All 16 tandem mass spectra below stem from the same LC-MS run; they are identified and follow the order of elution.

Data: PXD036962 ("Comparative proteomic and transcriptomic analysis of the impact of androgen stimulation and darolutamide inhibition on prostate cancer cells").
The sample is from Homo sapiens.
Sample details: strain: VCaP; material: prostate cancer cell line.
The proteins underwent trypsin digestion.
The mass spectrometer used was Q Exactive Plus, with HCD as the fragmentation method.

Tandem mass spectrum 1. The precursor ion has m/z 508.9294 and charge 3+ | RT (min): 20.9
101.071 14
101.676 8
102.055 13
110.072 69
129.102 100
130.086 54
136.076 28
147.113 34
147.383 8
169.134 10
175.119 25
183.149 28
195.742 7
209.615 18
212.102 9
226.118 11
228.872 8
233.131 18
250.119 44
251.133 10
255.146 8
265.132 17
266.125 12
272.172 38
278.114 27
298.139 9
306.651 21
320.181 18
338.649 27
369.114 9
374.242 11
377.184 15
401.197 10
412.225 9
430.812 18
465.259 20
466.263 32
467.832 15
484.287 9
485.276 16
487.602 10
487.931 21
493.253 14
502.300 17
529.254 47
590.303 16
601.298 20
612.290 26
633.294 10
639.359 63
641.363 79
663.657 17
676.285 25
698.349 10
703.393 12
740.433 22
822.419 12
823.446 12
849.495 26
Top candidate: M(+15.99)RPQM(+15.99)PIHQNLK
Confidence: firm
Formula: C64H109N21O18S2 | Precursor mass error: -2.4 ppm | Bonds covered: 8 of 11 | Stretches of unproven order: M1-P3, P6-I7
Annotated peaks: y1 +K at 147.113; y3 +NL at 374.242; y4 +Q at 502.300; y5 +H at 639.359; y5++ at 320.181; y7 +PI at 849.495; b3 +M(+15.99)RP at 401.197; b4 +Q at 529.254; b4++ at 265.132; b5 +M(+15.99) at 676.285; b5++ at 338.649; b10++ at 633.294; y1-H2O at 129.102; y1-NH3 at 130.086; y4-H2O at 484.287; y4-NH3 at 485.276; b4-CH4SO at 465.259; b5-CH4SO at 612.290; internal IHQN at 493.253; internal PIHQN at 590.303; internal PIHQNL at 703.393; imm Q at 101.071; imm H at 110.072

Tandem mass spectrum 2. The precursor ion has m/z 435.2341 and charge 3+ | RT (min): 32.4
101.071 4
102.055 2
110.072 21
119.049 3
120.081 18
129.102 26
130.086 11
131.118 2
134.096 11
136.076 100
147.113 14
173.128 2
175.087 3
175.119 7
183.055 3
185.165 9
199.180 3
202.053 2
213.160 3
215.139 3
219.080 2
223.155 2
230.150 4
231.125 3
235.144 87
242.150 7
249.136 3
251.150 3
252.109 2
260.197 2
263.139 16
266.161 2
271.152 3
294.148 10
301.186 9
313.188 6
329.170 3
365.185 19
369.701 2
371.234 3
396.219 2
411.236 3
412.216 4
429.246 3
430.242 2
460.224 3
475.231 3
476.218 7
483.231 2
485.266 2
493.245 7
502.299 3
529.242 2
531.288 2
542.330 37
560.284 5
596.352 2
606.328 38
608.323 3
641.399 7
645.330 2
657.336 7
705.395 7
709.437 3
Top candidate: KHLEFM(+15.99)NQLK
Confidence: good
Formula: C58H94N16O16S | Precursor mass error: +3.9 ppm | Bonds covered: 4 of 9 | Stretches of unproven order: K1-H2, L3-M6, N7-Q8
Annotated peaks: y1 +K at 147.113; y2 +L at 260.197; y4 +NQ at 502.299; b2 +KH at 266.161; y1-H2O at 129.102; y1-NH3 at 130.086; y3-NH3 at 371.234; y4-NH3 at 485.266; b2-NH3 at 249.136; imm Q at 101.071; imm E at 102.055; imm H at 110.072; imm F at 120.081
Looks chimeric with: YVLQAM(+15.99)K, charge 2, m/z 434.73; its peaks: b2 at 263.139; y2 at 294.148; y3 at 365.185; y4 at 493.245; y5 at 606.328; y6 at 705.395

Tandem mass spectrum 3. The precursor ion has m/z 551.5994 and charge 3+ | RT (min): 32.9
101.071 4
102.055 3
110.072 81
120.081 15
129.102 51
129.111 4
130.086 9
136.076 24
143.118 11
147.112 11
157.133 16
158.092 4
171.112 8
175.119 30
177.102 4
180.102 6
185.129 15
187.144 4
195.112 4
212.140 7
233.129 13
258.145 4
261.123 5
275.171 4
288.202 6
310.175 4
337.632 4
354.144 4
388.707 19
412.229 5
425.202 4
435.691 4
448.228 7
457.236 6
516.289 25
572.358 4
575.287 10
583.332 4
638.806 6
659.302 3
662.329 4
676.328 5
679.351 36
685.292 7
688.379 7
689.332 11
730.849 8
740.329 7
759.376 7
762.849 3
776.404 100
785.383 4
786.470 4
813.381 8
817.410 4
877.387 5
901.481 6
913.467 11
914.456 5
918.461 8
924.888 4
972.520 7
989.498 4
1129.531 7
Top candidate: KM(+15.99)TFSEHPYNNLR
Confidence: firm
Formula: C72H109N21O22S | Precursor mass error: -0.8 ppm | Bonds covered: 10 of 12 | Stretches of unproven order: S5-E6
Annotated peaks: y1 +R at 175.119; y2 +L at 288.202; y4 +NN at 516.289; y5 +Y at 679.351; y6 +P at 776.404; y6++ at 388.707; y7 +H at 913.467; y7++ at 457.236; y9 +SE at 1129.531; y10++ +F at 638.806; y11++ +T at 689.332; y12++ +M(+15.99) at 762.849; b6 at 740.329; b7 +H at 877.387; y1-NH3 at 158.092; y5-NH3 at 662.329; y6-NH3 at 759.376; y12-CH4SO++ at 730.849; b2-CH4SO at 212.140; b6-CH4SO at 676.328; internal PY-CO at 233.129; internal PY at 261.123; internal SEH at 354.144; imm E at 102.055; imm H at 110.072; imm F at 120.081; imm Y at 136.076

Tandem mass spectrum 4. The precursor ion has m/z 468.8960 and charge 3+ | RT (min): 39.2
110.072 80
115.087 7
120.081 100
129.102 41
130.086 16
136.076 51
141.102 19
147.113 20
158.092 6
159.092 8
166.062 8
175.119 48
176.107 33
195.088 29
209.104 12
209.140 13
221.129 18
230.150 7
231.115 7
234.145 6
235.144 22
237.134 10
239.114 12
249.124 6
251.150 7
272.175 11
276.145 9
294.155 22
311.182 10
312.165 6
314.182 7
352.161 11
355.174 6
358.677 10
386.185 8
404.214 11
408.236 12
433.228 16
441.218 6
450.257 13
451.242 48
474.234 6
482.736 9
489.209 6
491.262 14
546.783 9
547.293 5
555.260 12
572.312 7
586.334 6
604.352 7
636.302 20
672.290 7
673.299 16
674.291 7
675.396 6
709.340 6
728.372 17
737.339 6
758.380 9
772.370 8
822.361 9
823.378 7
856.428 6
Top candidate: FTHVDHINFM(+15.99)K
Confidence: firm
Formula: C64H93N17O17S | Precursor mass error: +0.4 ppm | Bonds covered: 6 of 10 | Stretches of unproven order: F1-T2, V4-H6, F9-M10
Annotated peaks: y1 +K at 147.113; y3 +FM(+15.99) at 441.218; y4 +N at 555.260; b2 +FT at 249.124; b3 +H at 386.185; b6 +VDH at 737.339; b8++ +IN at 482.736; y1-H2O at 129.102; y1-NH3 at 130.086; y2-CH4SO at 230.150; y4-CH4SO at 491.262; y7-CH4SO at 856.428; b2-H2O at 231.115; a2 at 221.129; a6 at 709.340; internal HVD at 352.161; imm H at 110.072; imm F at 120.081

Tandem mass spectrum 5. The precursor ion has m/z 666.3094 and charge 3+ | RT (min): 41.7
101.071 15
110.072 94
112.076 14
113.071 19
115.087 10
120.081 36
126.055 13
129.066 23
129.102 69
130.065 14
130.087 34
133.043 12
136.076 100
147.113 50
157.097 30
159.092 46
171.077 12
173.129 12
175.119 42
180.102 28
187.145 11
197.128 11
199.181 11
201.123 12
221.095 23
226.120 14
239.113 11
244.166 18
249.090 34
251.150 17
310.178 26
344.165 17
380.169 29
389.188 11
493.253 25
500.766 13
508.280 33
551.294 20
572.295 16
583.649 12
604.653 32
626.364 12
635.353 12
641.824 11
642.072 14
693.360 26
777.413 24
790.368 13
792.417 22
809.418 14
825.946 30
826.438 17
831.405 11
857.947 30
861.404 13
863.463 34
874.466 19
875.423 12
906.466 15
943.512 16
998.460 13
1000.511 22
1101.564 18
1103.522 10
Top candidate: M(+15.99)TSGSWTETHAVNAPTYK
Confidence: firm
Formula: C86H129N23O30S | Precursor mass error: +3.4 ppm | Bonds covered: 10 of 17 | Stretches of unproven order: M1-T2, G4-E8, N13-A14, P15-T16
Annotated peaks: y1 +K at 147.113; y2 +Y at 310.178; y4 +PT at 508.280; y6 +NA at 693.360; y7 +V at 792.417; y8 +A at 863.463; y9 +H at 1000.511; y9++ at 500.766; y10 +T at 1101.564; y10++ at 551.294; y15++ at 831.405; b2 +M(+15.99)T at 249.090; y1-H2O at 129.102; y1-NH3 at 130.087; a2 at 221.095; internal TH at 239.113; imm H at 110.072; imm Y at 136.076; imm W at 159.092

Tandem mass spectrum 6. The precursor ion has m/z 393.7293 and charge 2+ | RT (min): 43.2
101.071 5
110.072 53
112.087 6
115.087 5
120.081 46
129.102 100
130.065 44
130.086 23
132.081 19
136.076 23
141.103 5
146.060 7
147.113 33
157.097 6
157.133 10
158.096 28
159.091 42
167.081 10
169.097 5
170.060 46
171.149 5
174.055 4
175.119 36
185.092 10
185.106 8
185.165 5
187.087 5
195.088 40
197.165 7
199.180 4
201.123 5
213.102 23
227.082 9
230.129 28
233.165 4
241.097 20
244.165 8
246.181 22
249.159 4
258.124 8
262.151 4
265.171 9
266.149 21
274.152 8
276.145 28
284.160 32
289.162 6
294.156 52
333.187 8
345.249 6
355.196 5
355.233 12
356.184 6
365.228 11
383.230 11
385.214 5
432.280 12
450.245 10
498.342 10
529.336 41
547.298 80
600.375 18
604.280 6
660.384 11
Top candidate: WAPSVVK
Confidence: firm
Formula: C38H59N9O9 | Precursor mass error: +0.6 ppm | Bonds covered: 6 of 6 | Stretches of unproven order: none
Annotated peaks: y1 +K at 147.113; y2 +V at 246.181; y3 +V at 345.249; y4 +S at 432.280; y5 +P at 529.336; y5++ at 265.171; y6 +A at 600.375; b2 +WA at 258.124; y1-H2O at 129.102; y1-NH3 at 130.086; a2 at 230.129; precursor-NH3++ at 385.214; internal PSV-H2O at 266.149; internal PSV at 284.160; internal APSV at 355.196; internal PSVV at 383.230; imm W at 159.091

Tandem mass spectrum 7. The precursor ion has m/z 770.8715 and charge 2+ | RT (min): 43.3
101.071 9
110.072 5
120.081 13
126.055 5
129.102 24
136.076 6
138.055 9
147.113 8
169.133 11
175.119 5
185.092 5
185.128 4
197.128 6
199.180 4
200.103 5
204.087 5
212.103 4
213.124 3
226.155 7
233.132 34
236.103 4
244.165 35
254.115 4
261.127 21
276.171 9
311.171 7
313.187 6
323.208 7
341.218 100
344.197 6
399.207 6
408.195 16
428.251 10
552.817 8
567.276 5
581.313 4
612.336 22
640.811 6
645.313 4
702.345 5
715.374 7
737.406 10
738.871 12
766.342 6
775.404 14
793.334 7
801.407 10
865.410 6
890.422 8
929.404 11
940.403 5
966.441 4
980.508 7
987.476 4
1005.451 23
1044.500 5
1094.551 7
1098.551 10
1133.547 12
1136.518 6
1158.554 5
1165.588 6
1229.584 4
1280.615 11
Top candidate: M(+15.99)LFKDDYPSSPPK
Confidence: firm
Formula: C70H105N15O22S | Precursor mass error: +0.3 ppm | Bonds covered: 10 of 12 | Stretches of unproven order: M1-L2, P8-S9
Annotated peaks: y1 +K at 147.113; y2 +P at 244.165; y3 +P at 341.218; y4 +S at 428.251; y6 +PS at 612.336; y7 +Y at 775.404; y8 +D at 890.422; y9 +D at 1005.451; y10 +K at 1133.547; y10++ at 567.276; y11 +F at 1280.615; y11++ at 640.811; b2 +M(+15.99)L at 261.127; b3 +F at 408.195; b6 +KDD at 766.342; b7 +Y at 929.404; y1-H2O at 129.102; y2-H2O at 226.155; y3-H2O at 323.208; b2-CH4SO at 197.128; b3-CH4SO at 344.197; b6-CH4SO at 702.345; b7-CH4SO at 865.410; b10-CH4SO at 1136.518; a2 at 233.132; precursor-CH4SO++ at 738.871; internal PS at 185.092; internal FK at 276.171; imm F at 120.081; imm Y at 136.076

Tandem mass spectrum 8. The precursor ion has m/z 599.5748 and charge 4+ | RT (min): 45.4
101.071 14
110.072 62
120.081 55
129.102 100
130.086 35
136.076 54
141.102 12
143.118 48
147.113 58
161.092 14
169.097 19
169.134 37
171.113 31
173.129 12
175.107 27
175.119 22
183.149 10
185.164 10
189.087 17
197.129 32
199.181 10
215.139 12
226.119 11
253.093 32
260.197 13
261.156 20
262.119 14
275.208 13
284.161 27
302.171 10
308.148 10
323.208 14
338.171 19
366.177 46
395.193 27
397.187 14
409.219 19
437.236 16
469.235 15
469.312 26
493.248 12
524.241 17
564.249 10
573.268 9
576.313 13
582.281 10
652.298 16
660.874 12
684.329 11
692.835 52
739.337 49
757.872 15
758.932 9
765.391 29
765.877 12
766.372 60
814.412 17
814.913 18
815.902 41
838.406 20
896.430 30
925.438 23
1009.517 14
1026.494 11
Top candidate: DHIPITDSPVVVQQHM(+15.99)LPPKK
Confidence: good
Formula: C107H175N29O31S | Precursor mass error: -1.2 ppm | Bonds covered: 8 of 20 | Stretches of unproven order: D1-H2, P4-I5, T6-S8, P9-V10, V11-L17
Annotated peaks: y1 +K at 147.113; y2 +K at 275.208; y4 +PP at 469.312; y11++ at 660.874; y13++ +PV at 758.932; b2 +DH at 253.093; b3 +I at 366.177; b5 +PI at 576.313; y1-H2O at 129.102; y1-NH3 at 130.086; internal SPV at 284.161; internal PPK at 323.208; internal VQQH at 493.248; imm Q at 101.071; imm H at 110.072
Looks chimeric with: NPM(+15.99)YIHTSVSQDFSR, charge 3, m/z 599.95; its peaks: y1 at 175.119; y3 at 409.219; y6 at 739.337; y7 at 838.406; y8 at 925.438

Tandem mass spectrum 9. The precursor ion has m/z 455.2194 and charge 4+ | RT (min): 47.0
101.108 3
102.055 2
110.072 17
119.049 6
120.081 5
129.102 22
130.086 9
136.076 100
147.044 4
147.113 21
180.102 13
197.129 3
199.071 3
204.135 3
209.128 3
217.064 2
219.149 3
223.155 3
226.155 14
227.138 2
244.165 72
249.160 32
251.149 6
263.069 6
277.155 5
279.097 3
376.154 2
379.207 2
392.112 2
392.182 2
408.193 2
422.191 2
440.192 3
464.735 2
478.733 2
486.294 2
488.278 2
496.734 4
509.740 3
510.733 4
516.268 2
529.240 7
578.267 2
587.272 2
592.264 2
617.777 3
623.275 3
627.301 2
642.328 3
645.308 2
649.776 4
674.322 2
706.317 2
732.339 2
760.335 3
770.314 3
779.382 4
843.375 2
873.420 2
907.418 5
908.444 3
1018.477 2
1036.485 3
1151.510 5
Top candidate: YLM(+15.99)DEGAHLHIYDPK
Confidence: good
Formula: C82H120N20O25S | Precursor mass error: +1.7 ppm | Bonds covered: 5 of 14 | Stretches of unproven order: Y1-L2, M3-H10, I11-Y12
Annotated peaks: y1 +K at 147.113; y2 +P at 244.165; y3++ +D at 180.102; b2 +YL at 277.155; b10++ at 592.264; y1-H2O at 129.102; y1-NH3 at 130.086; y2-H2O at 226.155; y2-NH3 at 227.138; a2 at 249.160; internal HL-CO at 223.155; internal HL at 251.149; internal M(+15.99)D at 263.069; internal YD at 279.097; internal LM(+15.99)D at 376.154; internal GAHL at 379.207; internal M(+15.99)DE at 392.112; internal IYD at 392.182; internal HIYD at 529.240; imm K at 101.108; imm E at 102.055; imm H at 110.072; imm Y at 136.076

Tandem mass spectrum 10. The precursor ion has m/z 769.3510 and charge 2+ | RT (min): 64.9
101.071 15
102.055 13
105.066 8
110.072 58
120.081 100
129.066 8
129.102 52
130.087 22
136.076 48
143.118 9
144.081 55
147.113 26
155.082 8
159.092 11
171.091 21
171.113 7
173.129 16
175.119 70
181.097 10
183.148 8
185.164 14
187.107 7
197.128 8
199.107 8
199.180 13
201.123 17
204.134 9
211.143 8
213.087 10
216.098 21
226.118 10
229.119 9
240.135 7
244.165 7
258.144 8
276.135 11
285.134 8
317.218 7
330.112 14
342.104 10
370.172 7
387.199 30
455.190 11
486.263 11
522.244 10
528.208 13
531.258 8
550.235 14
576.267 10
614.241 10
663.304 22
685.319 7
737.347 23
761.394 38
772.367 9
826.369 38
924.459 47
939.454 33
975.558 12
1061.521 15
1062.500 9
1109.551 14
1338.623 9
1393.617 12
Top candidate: (-17.03)-QAM(+15.99)FHYFQVPDR
Confidence: firm
Formula: C71H96N18O19S | Precursor mass error: +3.6 ppm | Bonds covered: 7 of 11 | Stretches of unproven order: Q1-M3, F7-Q8, P10-D11
Annotated peaks: y1 +R at 175.119; y3 +PD at 387.199; y4 +V at 486.263; y6 +FQ at 761.394; y7 +Y at 924.459; y8 +H at 1061.521; y8++ at 531.258; b3 +(-17.03)-QAM(+15.99) at 330.112; b5 +FH at 614.241; y3-NH3 at 370.172; a2 at 155.082; precursor-CH4SO++ at 737.347; imm Q at 101.071; imm H at 110.072; imm F at 120.081; imm Y at 136.076

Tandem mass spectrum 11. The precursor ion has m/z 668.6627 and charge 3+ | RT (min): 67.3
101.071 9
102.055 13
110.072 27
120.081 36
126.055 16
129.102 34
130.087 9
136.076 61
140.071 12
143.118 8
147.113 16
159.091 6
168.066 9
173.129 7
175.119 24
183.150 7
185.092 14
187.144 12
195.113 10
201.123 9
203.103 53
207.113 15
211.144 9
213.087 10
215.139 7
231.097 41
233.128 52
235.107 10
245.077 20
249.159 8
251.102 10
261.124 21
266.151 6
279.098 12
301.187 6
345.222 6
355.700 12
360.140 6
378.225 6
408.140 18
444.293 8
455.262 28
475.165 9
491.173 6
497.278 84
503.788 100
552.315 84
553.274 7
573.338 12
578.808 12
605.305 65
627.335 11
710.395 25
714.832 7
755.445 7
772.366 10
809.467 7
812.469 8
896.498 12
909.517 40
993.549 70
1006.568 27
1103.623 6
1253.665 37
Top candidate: TEEDYIPYPSVHEVLGR
Confidence: firm
Formula: C90H134N22O30 | Precursor mass error: +1.3 ppm | Bonds covered: 13 of 16 | Stretches of unproven order: T1-E2, Y5-I6, L15-G16
Annotated peaks: y1 +R at 175.119; y3 +LG at 345.222; y4 +V at 444.293; y5 +E at 573.338; y6 +H at 710.395; y6++ at 355.700; y7 +V at 809.467; y8 +S at 896.498; y9 +P at 993.549; y9++ at 497.278; y10++ +Y at 578.808; y11 +P at 1253.665; y11++ at 627.335; b2 +TE at 231.097; b3 +E at 360.140; b4 +D at 475.165; b2-H2O at 213.087; a2 at 203.103; internal EDY at 408.140; imm E at 102.055; imm H at 110.072; imm Y at 136.076

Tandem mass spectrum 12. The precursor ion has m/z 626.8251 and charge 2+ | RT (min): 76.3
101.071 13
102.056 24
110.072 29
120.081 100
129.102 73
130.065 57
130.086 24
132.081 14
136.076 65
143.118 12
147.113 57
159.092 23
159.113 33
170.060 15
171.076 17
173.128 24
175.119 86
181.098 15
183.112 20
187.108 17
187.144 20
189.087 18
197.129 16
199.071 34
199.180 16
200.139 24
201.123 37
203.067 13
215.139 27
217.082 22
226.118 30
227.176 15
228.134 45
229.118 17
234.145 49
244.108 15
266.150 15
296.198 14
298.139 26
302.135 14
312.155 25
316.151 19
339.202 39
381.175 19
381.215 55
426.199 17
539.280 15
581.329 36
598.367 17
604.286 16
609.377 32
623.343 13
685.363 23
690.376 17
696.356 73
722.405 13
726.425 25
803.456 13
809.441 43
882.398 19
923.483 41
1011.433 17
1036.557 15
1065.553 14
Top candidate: ESLNIDSIFSK
Confidence: firm
Formula: C55H89N13O20 | Precursor mass error: +0.8 ppm | Bonds covered: 8 of 10 | Stretches of unproven order: E1-S2, S7-I8
Annotated peaks: y1 +K at 147.113; y2 +S at 234.145; y3 +F at 381.215; y5 +SI at 581.329; y6 +D at 696.356; y7 +I at 809.441; y8 +N at 923.483; b2 +ES at 217.082; y1-H2O at 129.102; y1-NH3 at 130.086; b2-H2O at 199.071; b3-H2O at 312.155; b4-H2O at 426.199; b5-H2O at 539.280; a1 at 102.056; a2 at 189.087; internal IDS-H2O at 298.139; internal IDS at 316.151; imm F at 120.081

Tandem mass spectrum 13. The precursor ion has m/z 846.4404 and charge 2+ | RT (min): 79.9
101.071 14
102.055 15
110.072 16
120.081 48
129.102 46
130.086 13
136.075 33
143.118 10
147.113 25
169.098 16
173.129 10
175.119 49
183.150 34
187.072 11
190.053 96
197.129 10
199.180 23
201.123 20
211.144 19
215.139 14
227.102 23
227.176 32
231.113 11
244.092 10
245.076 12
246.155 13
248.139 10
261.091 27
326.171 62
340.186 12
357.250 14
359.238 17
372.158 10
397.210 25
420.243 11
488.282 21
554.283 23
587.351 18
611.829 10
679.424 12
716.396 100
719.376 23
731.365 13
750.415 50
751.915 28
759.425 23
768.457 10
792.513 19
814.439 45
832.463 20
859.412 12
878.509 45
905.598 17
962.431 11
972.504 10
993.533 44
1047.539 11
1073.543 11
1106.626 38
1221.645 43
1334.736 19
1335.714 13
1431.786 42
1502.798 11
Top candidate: (+42.01)-M(+15.99)APLDLDKYVEIAR
Confidence: firm
Formula: C75H122N18O24S | Precursor mass error: +3.7 ppm | Bonds covered: 13 of 13 | Stretches of unproven order: none
Annotated peaks: y1 +R at 175.119; y2 +A at 246.155; y3 +I at 359.238; y4 +E at 488.282; y5 +V at 587.351; y6 +Y at 750.415; y7 +K at 878.509; y8 +D at 993.533; y9 +L at 1106.626; y10 +D at 1221.645; y11 +L at 1334.736; y12 +P at 1431.786; y12++ at 716.396; y13++ +A at 751.915; b1 +(+42.01)-M(+15.99) at 190.053; b2 +A at 261.091; precursor-CH4SO++ at 814.439; internal AP at 169.098; internal PL-CO at 183.150; internal PL at 211.144; internal PLD at 326.171; internal APLD at 397.210; internal PLDLD at 554.283; imm E at 102.055; imm Y at 136.075

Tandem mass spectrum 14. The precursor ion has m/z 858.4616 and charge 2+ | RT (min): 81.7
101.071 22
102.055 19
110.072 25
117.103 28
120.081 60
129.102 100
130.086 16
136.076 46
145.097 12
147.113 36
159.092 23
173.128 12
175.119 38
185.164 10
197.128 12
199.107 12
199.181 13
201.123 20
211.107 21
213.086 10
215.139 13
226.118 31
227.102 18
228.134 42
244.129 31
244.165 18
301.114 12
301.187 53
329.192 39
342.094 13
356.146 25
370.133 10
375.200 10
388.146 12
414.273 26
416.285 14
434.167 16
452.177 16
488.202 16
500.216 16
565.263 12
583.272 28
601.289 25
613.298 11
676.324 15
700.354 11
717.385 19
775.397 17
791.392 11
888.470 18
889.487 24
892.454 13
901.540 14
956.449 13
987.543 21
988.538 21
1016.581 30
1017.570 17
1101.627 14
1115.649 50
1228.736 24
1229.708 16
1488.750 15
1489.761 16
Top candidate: EDDKIVDLNFLIGPK
Confidence: firm
Formula: C78H126N18O25 | Precursor mass error: -3.2 ppm | Bonds covered: 8 of 14 | Stretches of unproven order: E1-K4, L8-L11
Annotated peaks: y1 +K at 147.113; y2 +P at 244.165; y3 +G at 301.187; y4 +I at 414.273; y8 at 901.540; y9 +D at 1016.581; y10 +V at 1115.649; y11 +I at 1228.736; b4 at 488.202; b5 +I at 601.289; b6 +V at 700.354; y1-H2O at 129.102; y1-NH3 at 130.086; b3-H2O at 342.094; b5-H2O at 583.272; a1 at 102.055; imm F at 120.081

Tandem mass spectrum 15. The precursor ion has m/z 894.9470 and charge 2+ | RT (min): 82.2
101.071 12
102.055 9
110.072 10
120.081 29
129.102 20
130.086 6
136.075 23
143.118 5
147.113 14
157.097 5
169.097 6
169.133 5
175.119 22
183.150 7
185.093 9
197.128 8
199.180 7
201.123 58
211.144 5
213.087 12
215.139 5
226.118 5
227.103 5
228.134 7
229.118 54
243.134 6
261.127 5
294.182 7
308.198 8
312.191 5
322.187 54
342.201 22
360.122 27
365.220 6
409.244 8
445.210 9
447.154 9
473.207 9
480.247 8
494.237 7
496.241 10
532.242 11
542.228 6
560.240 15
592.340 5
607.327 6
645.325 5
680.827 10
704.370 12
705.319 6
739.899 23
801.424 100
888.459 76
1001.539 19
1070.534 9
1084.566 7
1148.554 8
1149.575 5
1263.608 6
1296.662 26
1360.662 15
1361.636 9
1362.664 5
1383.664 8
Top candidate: DILSPDM(+15.99)ISPPLGDFR
Confidence: firm
Formula: C79H125N19O26S | Precursor mass error: +1.7 ppm | Bonds covered: 12 of 15 | Stretches of unproven order: D1-I2, D6-M7, G13-D14
Annotated peaks: y1 +R at 175.119; y2 +F at 322.187; y4 +GD at 494.237; y5 +L at 607.327; y6 +P at 704.370; y7 +P at 801.424; y8 +S at 888.459; y9 +I at 1001.539; y11 +DM(+15.99) at 1263.608; y12 +P at 1360.662; y12++ at 680.827; b2 +DI at 229.118; b3 +L at 342.201; y12-CH4SO at 1296.662; a2 at 201.123; internal SP-CO at 157.097; internal PL-CO at 183.150; internal SP at 185.093; internal PL at 211.144; internal PD at 213.087; internal M(+15.99)I at 261.127; internal PPL at 308.198; internal PDM(+15.99) at 360.122; internal PPLG at 365.220; internal M(+15.99)ISP at 445.210; internal SPDM(+15.99) at 447.154; internal PDM(+15.99)I at 473.207; internal PPLGD at 480.247; internal PDM(+15.99)IS at 560.240; imm F at 120.081

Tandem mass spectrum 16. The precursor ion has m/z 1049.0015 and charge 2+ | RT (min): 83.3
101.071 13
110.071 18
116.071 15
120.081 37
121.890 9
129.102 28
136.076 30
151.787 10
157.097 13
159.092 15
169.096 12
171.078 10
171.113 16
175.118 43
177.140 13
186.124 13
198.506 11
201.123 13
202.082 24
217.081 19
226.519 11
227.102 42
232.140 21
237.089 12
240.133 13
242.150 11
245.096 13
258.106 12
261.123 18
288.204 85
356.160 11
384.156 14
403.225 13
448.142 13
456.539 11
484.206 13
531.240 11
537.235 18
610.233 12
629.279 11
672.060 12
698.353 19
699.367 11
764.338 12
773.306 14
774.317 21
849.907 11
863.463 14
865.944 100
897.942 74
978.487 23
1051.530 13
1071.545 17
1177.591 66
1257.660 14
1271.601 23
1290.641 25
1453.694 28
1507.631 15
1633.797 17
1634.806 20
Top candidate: SNTPPM(+15.99)YLQADIEAFDIR
Confidence: good
Formula: C92H141N23O31S | Precursor mass error: -0.0 ppm | Bonds covered: 8 of 17 | Stretches of unproven order: S1-N2, P4-L8, Q9-A10, I12-F15
Annotated peaks: y1 +R at 175.118; y2 +I at 288.204; y3 +D at 403.225; y7 at 863.463; y8 +D at 978.487; y10 +QA at 1177.591; y15++ at 897.942; b2 +SN at 202.082; y15-CH4SO++ at 865.944; imm Q at 101.071; imm F at 120.081; imm Y at 136.076